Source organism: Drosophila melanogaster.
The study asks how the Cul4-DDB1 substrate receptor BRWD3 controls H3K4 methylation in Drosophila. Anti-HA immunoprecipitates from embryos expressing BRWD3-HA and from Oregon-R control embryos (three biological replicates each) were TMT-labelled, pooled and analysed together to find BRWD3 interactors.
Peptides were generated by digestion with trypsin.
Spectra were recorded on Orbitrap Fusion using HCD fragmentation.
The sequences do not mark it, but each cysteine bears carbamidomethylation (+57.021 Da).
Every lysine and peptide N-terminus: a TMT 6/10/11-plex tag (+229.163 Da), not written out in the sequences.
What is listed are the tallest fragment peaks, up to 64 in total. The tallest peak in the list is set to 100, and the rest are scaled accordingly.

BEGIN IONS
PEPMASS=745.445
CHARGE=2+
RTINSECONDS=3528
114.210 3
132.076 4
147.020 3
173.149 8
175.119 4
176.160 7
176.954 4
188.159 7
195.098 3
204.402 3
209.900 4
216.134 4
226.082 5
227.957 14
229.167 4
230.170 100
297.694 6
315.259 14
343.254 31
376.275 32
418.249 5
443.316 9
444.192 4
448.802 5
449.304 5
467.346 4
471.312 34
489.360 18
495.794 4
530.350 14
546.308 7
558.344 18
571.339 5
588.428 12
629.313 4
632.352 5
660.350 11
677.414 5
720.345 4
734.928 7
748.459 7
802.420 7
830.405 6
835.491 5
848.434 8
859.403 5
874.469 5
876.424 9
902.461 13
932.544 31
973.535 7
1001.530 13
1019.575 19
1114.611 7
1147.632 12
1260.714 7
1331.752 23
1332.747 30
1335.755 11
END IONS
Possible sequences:
- LQSPSCVLK | very strong, 99%
Modifications: only the fixed ones
Cleavages seen: 8 of 8
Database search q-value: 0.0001
Species: Drosophila melanogaster
Measured neutral mass: 1488.875 Da
Order taken from the database: none
Fragment ions: 230.17 = intact tag, 315.26 = a1, 343.25 = b1, 376.28 = y1, 418.25 = y5++, 443.32 = a2, 444.19 = int. PSCV, 471.31 = b2, 489.36 = y2, 530.35 = a3, 558.34 = b3, 588.43 = y3, 748.46 = y4, 835.49 = y5, 874.47 = a6, 902.46 = b6, 932.54 = y6, 973.54 = a7, 1001.53 = b7, 1019.58 = y7, 1114.61 = b8, 1147.63 = y8